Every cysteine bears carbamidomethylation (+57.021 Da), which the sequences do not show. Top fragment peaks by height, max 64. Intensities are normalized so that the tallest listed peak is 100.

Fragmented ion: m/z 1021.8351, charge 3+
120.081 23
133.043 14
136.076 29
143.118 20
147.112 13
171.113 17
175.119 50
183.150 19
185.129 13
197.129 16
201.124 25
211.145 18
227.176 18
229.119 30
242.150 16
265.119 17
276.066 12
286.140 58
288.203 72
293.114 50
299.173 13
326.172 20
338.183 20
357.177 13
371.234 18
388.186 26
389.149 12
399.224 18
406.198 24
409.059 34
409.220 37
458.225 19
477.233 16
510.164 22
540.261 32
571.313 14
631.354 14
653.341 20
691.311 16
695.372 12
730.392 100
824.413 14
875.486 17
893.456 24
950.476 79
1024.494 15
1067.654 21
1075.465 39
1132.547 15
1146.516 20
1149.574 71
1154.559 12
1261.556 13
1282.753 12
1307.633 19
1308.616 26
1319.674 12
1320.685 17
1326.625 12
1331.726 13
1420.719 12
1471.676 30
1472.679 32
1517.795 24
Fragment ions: y1 (175.119) | y2 (288.203) | y6 (730.392) | y7 (893.456) | y8 (950.476) | y10 (1149.574) | y12 (1319.674) | b2 (293.114) | b3 (406.198) | b4 (477.233) | y10-NH3 (1132.547) | b3-H2O (388.186) | a2 (265.119) | internal IGQ (299.173) | imm. Y (136.076) | y12 iso1 (1320.685)
Leading candidate: EYIAPIGQGIEEAMQNGIQAGYPVMDIR 0.90
Modifications: none
Molecular formula: C134H211N35O43S2
Calculated monoisotopic mass: 3062.4841 Da
Mass error: -0.2 ppm
Backbone bonds with an ion: 10 of 27
Order not fixed by the main ion series: E1-Y2, P5-N16, G17-I18, Q19-A20, P23-D26

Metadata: Proteins were proteolysed with trypsin. Setup: Orbitrap Exploris 480, HCD.